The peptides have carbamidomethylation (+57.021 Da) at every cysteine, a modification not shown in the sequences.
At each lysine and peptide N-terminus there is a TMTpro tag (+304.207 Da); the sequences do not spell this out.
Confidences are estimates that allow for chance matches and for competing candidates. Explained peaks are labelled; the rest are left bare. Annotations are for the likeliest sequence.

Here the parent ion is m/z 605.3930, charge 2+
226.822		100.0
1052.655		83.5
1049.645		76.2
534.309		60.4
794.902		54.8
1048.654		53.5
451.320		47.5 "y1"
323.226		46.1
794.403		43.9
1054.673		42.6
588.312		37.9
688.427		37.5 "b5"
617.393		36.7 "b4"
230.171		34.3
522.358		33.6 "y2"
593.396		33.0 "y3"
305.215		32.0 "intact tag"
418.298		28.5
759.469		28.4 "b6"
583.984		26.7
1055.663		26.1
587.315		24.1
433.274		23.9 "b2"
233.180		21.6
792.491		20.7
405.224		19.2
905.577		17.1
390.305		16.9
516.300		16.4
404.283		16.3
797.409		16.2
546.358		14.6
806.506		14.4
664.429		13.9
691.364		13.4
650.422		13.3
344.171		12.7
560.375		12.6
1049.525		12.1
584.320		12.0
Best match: GAALAAK
Reliability: 0.70
Alternatives: GALAAAK, probability 0.25
Two adjacent residues could be the other way round.

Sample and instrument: Material from Bdellovibrio bacteriovorus HD100 was analysed. Recorded for this sample: strain: HD100 and K-12 MG1655; material: cell pellet; genotype: wild type; medium: Ca/HEPES buffer. Digestion protease: trypsin. Data acquired on Orbitrap Fusion Lumos.